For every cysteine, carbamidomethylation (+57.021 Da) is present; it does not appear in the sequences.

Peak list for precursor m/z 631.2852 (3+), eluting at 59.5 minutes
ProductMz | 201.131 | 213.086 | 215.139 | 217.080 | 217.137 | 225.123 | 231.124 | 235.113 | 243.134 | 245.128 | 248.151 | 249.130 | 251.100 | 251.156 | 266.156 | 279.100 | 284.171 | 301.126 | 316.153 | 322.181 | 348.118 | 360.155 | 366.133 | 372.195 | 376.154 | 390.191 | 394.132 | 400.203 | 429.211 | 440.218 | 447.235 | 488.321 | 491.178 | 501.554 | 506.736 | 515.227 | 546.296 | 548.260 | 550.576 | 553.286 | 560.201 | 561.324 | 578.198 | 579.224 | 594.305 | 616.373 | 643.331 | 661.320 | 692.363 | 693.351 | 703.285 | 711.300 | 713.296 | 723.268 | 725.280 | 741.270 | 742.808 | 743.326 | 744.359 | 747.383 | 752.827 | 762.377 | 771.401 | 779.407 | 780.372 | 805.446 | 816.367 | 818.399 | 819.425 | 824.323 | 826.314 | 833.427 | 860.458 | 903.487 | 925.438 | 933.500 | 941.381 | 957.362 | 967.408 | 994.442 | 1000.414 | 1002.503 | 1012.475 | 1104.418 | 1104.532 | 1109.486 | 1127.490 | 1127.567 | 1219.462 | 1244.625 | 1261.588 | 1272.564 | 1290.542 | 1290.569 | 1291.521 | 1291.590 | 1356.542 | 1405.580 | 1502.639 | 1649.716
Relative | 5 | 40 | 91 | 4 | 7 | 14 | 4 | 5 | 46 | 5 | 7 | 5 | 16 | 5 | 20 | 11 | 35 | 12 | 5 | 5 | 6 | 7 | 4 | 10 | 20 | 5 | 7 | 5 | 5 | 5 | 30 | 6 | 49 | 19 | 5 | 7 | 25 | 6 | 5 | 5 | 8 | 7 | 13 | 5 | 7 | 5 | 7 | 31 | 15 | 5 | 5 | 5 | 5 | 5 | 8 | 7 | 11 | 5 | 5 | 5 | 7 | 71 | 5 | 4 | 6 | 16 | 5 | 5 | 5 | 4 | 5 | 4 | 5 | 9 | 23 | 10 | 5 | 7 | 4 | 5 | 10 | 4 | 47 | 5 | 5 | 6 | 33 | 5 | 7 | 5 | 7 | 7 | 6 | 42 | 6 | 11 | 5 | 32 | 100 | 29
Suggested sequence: ELFPDYDSYTDVYHK (confidence 0.99)
PTMs: none | Calculated monoisotopic mass: 1890.8312 Da | Error: +1.4 ppm | Bonds covered: 12 of 14 | Precursor neutral mass: 1890.834 Da | Residues the ladder does not order: E1-L2, H14-K15
Marked peaks: 213.086 [int(PD)]; 215.139 [a2+]; 225.123 [b2-H2O+]; 243.134 [b2+]; 245.128 [int(FP)]; 251.100 [int(SY)]; 284.171 [y2+]; 301.126 [int(YH)]; 360.155 [int(FPD)]; 372.195 [b3-H2O+]; 447.235 [y3+]; 491.178 [int(PDYD)]; 501.554 [y12+++]; 506.736 [y8++]; 515.227 [int(DVYH)]; 546.296 [y4+]; 550.576 [y13+++]; 643.331 [y5-H2O+]; 661.320 [y5+]; 703.285 [y11++]; 741.270 [int(PDYDSY)]; 742.808 [y12-H2O++]; 743.326 [y12-NH3++]; 744.359 [y6-H2O+]; 762.377 [y6+]; 816.367 [y13-H2O++]; 925.438 [y7+]; 967.408 [b8+]; 1012.475 [y8+]; 1109.486 [y9-H2O+]; 1127.490 [y9+]; 1272.564 [y10-H2O+]; 1290.569 [y10+]; 1405.580 [y11+]; 1502.639 [y12+]; 1649.716 [y13+]
Further peaks fit a co-eluting peptide: ESLQIMAEITK [z=2] - 217.080 [b2+]; 561.324 [y5+]; 692.363 [y6+]; 805.446 [y7+]; 933.500 [y8+]

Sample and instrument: Organism(s): Oncorhynchus mykiss. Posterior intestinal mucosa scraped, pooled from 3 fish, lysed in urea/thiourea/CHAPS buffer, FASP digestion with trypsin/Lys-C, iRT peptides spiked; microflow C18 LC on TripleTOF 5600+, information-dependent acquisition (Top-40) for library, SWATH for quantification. Recorded for this sample: material: posterior intestinal mucosa; treatment: Yersinia ruckeri biotype 2 (A7959-11) bath exposure; time: 3 days post exposure; extract: FASP tryptic digest. Enzyme: trypsin. Instrument for these spectra: TripleTOF 5600.